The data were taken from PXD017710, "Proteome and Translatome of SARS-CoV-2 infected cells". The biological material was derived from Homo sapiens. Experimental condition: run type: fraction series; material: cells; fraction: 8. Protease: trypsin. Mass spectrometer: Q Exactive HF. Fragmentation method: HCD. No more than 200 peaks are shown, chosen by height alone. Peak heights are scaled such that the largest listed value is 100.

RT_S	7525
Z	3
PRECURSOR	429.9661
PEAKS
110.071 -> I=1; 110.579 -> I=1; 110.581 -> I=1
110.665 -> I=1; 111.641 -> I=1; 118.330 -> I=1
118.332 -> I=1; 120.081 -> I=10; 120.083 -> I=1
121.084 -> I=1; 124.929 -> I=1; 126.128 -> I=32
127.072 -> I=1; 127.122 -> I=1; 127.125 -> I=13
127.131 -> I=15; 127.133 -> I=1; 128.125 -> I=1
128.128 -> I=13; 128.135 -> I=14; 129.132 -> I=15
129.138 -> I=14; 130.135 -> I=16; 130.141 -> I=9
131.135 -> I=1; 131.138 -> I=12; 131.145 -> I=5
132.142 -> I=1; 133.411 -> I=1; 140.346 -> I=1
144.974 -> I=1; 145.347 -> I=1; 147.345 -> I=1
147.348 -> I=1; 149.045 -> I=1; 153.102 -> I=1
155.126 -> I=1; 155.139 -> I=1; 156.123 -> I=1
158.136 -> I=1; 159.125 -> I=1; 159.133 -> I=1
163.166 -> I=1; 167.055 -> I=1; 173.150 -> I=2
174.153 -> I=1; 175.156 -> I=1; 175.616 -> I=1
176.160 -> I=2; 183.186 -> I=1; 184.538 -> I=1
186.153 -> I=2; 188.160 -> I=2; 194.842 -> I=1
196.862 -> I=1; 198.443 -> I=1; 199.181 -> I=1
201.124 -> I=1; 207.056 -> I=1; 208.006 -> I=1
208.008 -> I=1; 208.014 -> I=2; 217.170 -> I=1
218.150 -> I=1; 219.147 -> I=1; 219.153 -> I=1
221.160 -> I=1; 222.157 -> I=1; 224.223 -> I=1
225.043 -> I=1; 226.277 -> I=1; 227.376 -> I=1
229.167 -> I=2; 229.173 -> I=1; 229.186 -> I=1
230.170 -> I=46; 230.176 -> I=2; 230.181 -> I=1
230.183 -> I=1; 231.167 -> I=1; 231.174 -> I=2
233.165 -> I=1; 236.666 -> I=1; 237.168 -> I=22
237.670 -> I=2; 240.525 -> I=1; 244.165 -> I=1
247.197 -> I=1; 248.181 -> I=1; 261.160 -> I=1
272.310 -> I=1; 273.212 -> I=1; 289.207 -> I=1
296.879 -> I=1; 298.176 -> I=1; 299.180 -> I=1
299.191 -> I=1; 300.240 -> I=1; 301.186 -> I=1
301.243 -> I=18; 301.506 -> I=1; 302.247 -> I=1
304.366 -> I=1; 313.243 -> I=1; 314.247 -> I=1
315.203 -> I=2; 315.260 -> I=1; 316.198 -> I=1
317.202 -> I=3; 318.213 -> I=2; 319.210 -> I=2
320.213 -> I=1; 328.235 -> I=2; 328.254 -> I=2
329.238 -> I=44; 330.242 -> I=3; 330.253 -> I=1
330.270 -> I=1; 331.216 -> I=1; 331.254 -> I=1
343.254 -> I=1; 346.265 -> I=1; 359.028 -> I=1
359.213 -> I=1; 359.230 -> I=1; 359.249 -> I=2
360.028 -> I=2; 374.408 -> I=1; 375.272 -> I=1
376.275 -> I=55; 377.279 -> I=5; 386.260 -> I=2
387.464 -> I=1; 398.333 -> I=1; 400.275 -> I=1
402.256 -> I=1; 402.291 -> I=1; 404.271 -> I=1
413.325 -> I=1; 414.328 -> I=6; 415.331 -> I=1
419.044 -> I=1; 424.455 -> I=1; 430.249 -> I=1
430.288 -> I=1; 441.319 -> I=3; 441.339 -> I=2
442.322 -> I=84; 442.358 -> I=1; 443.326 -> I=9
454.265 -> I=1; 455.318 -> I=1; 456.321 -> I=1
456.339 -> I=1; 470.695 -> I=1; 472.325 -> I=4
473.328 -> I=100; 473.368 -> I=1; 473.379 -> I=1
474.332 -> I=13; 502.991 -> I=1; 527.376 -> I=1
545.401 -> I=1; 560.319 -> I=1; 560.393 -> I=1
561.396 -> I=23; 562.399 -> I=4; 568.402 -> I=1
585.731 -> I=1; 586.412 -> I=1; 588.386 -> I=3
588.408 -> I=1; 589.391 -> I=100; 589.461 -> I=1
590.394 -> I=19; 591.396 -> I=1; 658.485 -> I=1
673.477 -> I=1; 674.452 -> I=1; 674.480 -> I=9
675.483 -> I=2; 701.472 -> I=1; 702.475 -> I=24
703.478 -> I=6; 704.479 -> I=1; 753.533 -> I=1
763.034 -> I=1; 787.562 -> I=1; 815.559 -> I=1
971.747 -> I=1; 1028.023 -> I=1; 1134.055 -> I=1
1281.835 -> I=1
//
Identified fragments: y1 +K[TMT6plex] = 376.275, y2 +P = 473.328, y2(2+) = 237.168, y3 +I = 586.412, b1 +[TMT6plex]-V = 329.238, b2 +L = 442.322, b3 +F = 589.391, b4 +L = 702.475, b5 +I = 815.559, y1-NH3 = 359.249, y2-H2O = 455.318, y3-H2O = 568.402, a1 = 301.243, a2 = 414.328, a3 = 561.396, a4 = 674.480, a5 = 787.562, int LF-CO = 233.165, int LF = 261.160, Imm-F = 120.081, cleaved tag = 230.170, reporter = 126.128, reporter = 127.122, reporter = 127.125, reporter = 127.131, reporter = 127.133, reporter = 128.125, reporter = 128.128, reporter = 128.135, reporter = 129.132, reporter = 129.138, reporter = 130.135, reporter = 130.141, reporter = 131.135, reporter = 131.138, reporter = 131.145, Imm-F M+1 = 121.084, reporter M+1 = 132.142, y2(2+) M+1 = 237.670, a1 M+1 = 302.247, b1 M+1 = 330.242, y1 M+1 = 377.279, a2 M+1 = 415.331, b2 M+1 = 443.326, y2-H2O M+1 = 456.321, y2 M+1 = 474.332, a3 M+1 = 562.399, b3 M+1 = 590.394, b3 M+2 = 591.396, a4 M+1 = 675.483, b4 M+1 = 703.478, b4 M+2 = 704.479
Peptide matches:
  [TMT6plex]-VLFLIPK[TMT6plex] (very strong)
Molecular formula: C59[13C]8H112N10[15N]2O12 | Monoisotopic mass: 1286.8732 Da | Precursor mass error: +2.6 ppm | Cleavages seen: 6 of 6 | Order not fixed by the main ion series: none